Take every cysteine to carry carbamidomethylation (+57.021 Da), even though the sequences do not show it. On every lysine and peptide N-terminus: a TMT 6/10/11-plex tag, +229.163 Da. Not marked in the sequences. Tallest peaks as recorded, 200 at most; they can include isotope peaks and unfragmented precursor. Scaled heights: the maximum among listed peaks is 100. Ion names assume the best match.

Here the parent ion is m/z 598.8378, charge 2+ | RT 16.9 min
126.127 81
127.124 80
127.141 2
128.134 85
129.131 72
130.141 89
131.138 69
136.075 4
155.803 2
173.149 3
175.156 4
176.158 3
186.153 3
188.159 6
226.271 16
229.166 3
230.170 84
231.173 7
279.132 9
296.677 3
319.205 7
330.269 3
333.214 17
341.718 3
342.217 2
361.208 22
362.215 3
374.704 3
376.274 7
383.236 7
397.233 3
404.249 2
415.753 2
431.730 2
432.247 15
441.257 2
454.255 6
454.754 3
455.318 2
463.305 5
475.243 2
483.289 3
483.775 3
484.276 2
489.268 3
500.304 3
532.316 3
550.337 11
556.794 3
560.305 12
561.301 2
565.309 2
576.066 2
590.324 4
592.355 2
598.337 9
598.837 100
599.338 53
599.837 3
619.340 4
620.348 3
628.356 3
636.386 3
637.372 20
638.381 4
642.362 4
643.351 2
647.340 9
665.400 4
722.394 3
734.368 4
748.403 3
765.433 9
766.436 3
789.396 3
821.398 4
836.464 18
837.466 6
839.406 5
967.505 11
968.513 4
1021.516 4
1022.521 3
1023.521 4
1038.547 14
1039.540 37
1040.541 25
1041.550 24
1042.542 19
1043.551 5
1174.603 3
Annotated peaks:
- 376.27: y1
- 463.31: y2
- 550.34: y3
- 637.37: y4
- 765.43: y5
- 836.46: y6
- 361.21: b1
- 432.25: b2
- 560.31: b3
- 647.34: b4
- 734.37: b5
- 821.40: b6
- 748.40: y5-NH3
- 374.70: y5-NH3²⁺
- 333.21: a1
- 404.25: a2
- 532.32: a3
- 619.34: a4
- 590.32: prec-NH3²⁺
- 598.84: prec²⁺
- 230.17: cleaved tag
- 126.13: reporter ion
- 127.12: reporter ion
- 128.13: reporter ion
- 129.13: reporter ion
- 130.14: reporter ion
- 131.14: reporter ion
- 231.17: cleaved tag iso1
- 362.22: b1 iso1
- 599.34: prec²⁺ iso1
- 599.84: prec²⁺ iso2
- 620.35: a4 iso1
- 638.38: y4 iso1
- 766.44: y5 iso1
- 837.47: y6 iso1
Match: MAQSSSK (0.99)
Modified residues: only the fixed ones
Elemental formula: C44[13C]8H91N11[15N]2O16S
Error: -2.2 ppm
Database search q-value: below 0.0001
Protein's organism: Homo sapiens
Observed mass: 1195.661 Da
Stretches of unproven order: none

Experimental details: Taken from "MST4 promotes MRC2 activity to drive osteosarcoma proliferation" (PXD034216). The sample was prepared from Homo sapiens. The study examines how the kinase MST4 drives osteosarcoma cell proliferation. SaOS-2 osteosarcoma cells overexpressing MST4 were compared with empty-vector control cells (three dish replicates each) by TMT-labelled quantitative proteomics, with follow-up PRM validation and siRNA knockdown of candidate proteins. Sample details: strain: SaOS-2; material: osteosarcoma cells; tmt mix: MST4 overexpression and empty vector control, three replicates each. Proteolysis: trypsin. Tandem mass spectra were obtained on Orbitrap Fusion by means of HCD fragmentation.